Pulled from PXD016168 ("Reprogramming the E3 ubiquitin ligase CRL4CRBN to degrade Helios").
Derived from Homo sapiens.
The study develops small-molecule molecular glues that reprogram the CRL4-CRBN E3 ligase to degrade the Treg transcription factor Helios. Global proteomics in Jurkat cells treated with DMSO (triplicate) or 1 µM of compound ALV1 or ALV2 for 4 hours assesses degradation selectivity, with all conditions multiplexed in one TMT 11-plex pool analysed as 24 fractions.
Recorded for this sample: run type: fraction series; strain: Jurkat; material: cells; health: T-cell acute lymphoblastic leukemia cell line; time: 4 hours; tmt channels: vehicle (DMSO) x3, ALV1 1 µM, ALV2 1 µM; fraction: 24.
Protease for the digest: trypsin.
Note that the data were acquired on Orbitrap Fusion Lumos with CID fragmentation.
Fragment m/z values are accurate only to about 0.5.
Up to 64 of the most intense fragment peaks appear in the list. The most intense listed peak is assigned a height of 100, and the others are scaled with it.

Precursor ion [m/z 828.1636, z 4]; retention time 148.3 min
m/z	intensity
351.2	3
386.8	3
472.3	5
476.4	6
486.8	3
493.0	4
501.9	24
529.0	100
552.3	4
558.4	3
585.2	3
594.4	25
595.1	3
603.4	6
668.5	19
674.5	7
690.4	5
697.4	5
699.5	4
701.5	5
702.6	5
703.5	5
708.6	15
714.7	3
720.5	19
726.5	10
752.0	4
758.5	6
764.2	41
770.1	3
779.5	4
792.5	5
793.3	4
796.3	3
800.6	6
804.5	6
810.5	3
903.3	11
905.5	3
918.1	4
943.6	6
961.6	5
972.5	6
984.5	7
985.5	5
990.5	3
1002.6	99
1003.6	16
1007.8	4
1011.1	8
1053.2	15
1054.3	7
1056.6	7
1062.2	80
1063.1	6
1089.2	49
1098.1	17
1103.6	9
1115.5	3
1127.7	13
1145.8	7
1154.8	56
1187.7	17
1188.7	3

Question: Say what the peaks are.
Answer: 476.4 -> b2 | 501.9 -> y9++ | 529.0 -> b8++ | 594.4 -> b9++ | 603.4 -> y5 | 690.4 -> y6 | 701.5 -> b4 | 708.6 -> y21+++ or b11++ | 804.5 -> y7 | 905.5 -> y8 | 918.1 -> b16++ | 943.6 -> b7 | 961.6 -> b17++ | 984.5 -> y9-H2O | 1002.6 -> y9 | 1003.6 -> y9 isotope | 1011.1 -> b18++ | 1053.2 -> y21-H2O++ | 1056.6 -> b8 | 1062.2 -> y21++ | 1089.2 -> b20-H2O++ | 1098.1 -> b20++ | 1115.5 -> y10 | 1127.7 -> y22++ | 1154.8 -> b21++ | 1187.7 -> b9 | 1188.7 -> b9 isotope

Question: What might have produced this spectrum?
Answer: (+229.16)-VFPQAGNLMPMGPGHASVSSLPTNSGQQDR
Posterior probability: 99%
Alternative assignments: -

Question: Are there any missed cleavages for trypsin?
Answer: None.

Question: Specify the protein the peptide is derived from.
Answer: Mastermind-like protein 1 (MAML1, Q92585), residues 711 to 740.